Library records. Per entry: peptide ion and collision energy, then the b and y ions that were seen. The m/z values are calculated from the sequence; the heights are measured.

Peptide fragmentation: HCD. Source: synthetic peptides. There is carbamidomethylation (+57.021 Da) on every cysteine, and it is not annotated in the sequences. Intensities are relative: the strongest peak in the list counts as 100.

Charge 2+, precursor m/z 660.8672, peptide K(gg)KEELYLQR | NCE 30
- 175.119 | 12 y1
- 303.178 | 8 y2
- 371.240 | 30 b2
- 416.262 | 12 y3
- 500.283 | 11 b3
- 539.798 | 11 y8++
- 579.325 | 20 y4
- 629.325 | 7 b4
- 692.409 | 20 y5
- 742.409 | 8 b5
- 821.452 | 30 y6
- 905.473 | 8 b6
- 950.494 | 100 y7
- 1018.557 | 6 b7
- 1078.589 | 25 y8
- 1146.615 | 4 b8

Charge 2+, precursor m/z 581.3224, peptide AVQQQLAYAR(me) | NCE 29
- 171.113 | 46 b2
- 189.135 | 28 y1
- 260.172 | 26 y2
- 299.171 | 35 b3
- 368.211 | 3 y6++
- 423.235 | 62 y3
- 427.230 | 12 b4
- 494.272 | 97 y4
- 496.270 | 18 y8++
- 545.804 | 3 y9++
- 555.289 | 11 b5
- 607.356 | 92 y5
- 668.373 | 7 b6
- 735.415 | 87 y6
- 863.473 | 100 y7
- 991.532 | 51 y8

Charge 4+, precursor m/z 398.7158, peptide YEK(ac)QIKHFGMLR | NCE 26
- 175.119 | 13 y1
- 288.203 | 21 y2
- 293.113 | 10 b2
- 312.170 | 14 y5++
- 377.215 | 2 y9+++
- 380.700 | 36 y6++
- 419.243 | 28 y3
- 433.917 | 79 y10+++
- 444.747 | 19 y7++
- 463.219 | 3 b3
- 476.265 | 100 y4
- 476.931 | 62 y11+++
- 485.261 | 7 b7++
- 501.289 | 18 y8++
- 565.319 | 18 y9++
- 587.306 | 2 b9++
- 623.333 | 52 y5
- 650.371 | 3 y10++
- 760.392 | 15 y6
- 888.487 | 3 y7

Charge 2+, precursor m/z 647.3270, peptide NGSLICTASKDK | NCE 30
- 147.113 | 23 y1
- 172.072 | 26 b2
- 259.104 | 27 b3
- 372.188 | 20 b4
- 461.737 | 9 y8++
- 477.267 | 10 y4
- 548.304 | 13 y5
- 561.795 | 15 y10++
- 590.306 | 24 y11++
- 649.352 | 24 y6
- 809.382 | 100 y7
- 904.419 | 26 b9
- 922.466 | 78 y8
- 1032.514 | 26 b10
- 1035.550 | 38 y9
- 1122.582 | 11 y10

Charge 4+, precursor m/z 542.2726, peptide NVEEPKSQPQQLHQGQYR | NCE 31
- 175.119 | 5 y1
- 214.119 | 19 b2
- 338.182 | 2 y2
- 343.161 | 4 b3
- 394.694 | 11 y6++
- 418.883 | 11 y10+++
- 451.236 | 4 y7++
- 466.241 | 1 y3
- 515.265 | 5 y8++
- 523.262 | 17 y4
- 533.278 | 6 y13+++
- 565.629 | 100 y14+++
- 579.294 | 3 y9++
- 608.643 | 3 y15+++
- 610.303 | 3 b16+++
- 627.821 | 63 y10++
- 633.310 | 1 b11++
- 651.321 | 22 y5
- 651.657 | 49 y16+++
- 684.680 | 7 y17+++
- 691.850 | 2 y11++
- 735.366 | 27 y12++
- 788.380 | 17 y6
- 799.413 | 6 y13++
- 847.940 | 18 y14++
- 901.464 | 5 y7
- 1029.522 | 4 y8
- 1254.634 | 3 y10

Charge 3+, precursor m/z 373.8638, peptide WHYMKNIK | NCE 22
- 147.113 | 13 y1
- 251.671 | 1 y4++
- 260.197 | 4 y2
- 317.191 | 2 y5++
- 324.146 | 11 b2
- 398.723 | 16 y6++
- 430.697 | 3 b6++
- 467.252 | 100 y7++
- 487.239 | 6 b7++
- 502.335 | 7 y4
- 618.249 | 4 b4
- 633.375 | 6 y5
- 746.344 | 2 b5
- 796.439 | 5 y6

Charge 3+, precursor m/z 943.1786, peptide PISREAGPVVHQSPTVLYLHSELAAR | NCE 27
- 175.119 | 10 y1
- 392.209 | 6 y7++
- 430.277 | 7 y4
- 503.788 | 11 b10++
- 559.320 | 6 y5
- 572.317 | 41 b11++
- 636.346 | 92 b12++
- 646.352 | 21 y6
- 654.357 | 6 b6
- 679.862 | 100 b13++
- 735.409 | 17 y13++
- 778.925 | 22 y14++
- 783.411 | 35 y7
- 828.447 | 23 b16++
- 884.989 | 35 b17++
- 896.495 | 17 y8
- 907.500 | 24 b9
- 911.484 | 33 y16++
- 966.521 | 19 b18++
- 1006.568 | 78 b10
- 1023.063 | 13 b19++
- 1059.558 | 43 y9
- 1091.592 | 10 b20++
- 1123.108 | 5 y21++
- 1143.627 | 23 b11
- 1172.642 | 25 y10
- 1199.629 | 15 b22++
- 1271.711 | 16 y11
- 1372.758 | 8 y12
- 1469.811 | 61 y13
- 1556.818 | 44 b15
- 1684.902 | 12 y15

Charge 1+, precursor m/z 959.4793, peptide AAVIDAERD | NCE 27
- 242.150 | 11 b3
- 290.146 | 27 y2
- 355.234 | 3 b4
- 470.261 | 5 b5
- 490.226 | 100 y4
- 541.298 | 5 b6
- 605.253 | 6 y5
- 670.341 | 3 b7
- 826.442 | 35 b8

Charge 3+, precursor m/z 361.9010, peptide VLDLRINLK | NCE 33
- 147.113 | 100 y1
- 260.197 | 14 y2
- 374.240 | 5 y3
- 378.758 | 38 y6++
- 436.272 | 20 y7++
- 487.324 | 5 y4
- 492.814 | 20 y8++
- 643.425 | 7 y5
- 756.509 | 14 y6
- 871.536 | 15 y7

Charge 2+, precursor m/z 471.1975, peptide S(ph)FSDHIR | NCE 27
- 175.119 | 55 y1
- 270.648 | 4 y4++
- 288.203 | 44 y2
- 314.164 | 36 y5++
- 315.074 | 7 b2
- 387.698 | 31 y6++
- 425.262 | 83 y3
- 540.289 | 54 y4
- 627.321 | 100 y5
- 774.389 | 6 y6